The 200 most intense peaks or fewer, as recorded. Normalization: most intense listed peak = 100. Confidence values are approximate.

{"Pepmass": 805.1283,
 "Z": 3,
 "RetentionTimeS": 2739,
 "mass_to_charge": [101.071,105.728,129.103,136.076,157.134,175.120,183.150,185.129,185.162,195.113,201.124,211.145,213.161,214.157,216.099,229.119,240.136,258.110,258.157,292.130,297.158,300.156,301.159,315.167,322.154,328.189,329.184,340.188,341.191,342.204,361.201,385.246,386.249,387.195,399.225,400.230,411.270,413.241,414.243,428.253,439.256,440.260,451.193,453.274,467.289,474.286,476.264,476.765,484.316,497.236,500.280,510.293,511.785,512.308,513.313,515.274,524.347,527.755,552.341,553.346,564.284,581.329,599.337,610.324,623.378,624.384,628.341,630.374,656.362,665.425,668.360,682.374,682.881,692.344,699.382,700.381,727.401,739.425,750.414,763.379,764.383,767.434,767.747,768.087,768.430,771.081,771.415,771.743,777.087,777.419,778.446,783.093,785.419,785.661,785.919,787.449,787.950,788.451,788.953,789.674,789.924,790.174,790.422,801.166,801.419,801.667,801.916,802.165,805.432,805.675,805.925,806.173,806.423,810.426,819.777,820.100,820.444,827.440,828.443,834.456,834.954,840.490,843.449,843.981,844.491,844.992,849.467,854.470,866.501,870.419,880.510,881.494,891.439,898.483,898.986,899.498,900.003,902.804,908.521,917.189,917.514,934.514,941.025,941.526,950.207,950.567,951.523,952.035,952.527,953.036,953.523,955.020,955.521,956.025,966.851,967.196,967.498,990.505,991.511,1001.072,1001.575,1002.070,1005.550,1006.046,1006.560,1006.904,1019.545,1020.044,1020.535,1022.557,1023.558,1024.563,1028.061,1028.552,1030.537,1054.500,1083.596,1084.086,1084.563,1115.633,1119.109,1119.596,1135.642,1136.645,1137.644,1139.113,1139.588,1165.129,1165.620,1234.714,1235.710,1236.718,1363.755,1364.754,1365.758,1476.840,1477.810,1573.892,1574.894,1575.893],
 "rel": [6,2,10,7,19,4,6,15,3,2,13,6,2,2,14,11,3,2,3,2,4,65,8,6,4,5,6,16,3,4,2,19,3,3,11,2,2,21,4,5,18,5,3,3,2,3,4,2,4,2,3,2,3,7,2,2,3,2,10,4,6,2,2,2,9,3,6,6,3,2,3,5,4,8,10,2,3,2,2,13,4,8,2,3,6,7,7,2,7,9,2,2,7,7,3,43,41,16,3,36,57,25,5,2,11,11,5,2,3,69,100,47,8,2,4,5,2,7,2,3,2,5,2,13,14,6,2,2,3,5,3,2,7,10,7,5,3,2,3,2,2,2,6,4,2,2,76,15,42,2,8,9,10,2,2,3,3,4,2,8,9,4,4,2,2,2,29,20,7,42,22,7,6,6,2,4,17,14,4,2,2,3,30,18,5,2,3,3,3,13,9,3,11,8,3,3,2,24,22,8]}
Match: unassigned
Neutral mass: 2412.363 Da

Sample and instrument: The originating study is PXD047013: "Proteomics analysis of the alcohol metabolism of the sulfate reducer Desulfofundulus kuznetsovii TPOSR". The biological source of the sample is Desulfofundulus sp. TPOSR. The sample: strain: TPOSR (DSM 110707); genome: GCF_011393055.1; material: cells; treatment: lactate (20 mM) as electron donor; time: mid-exponential phase. The digest was prepared with trypsin. The measurements used Orbitrap Exploris 480 as the mass spectrometer and HCD for fragmentation.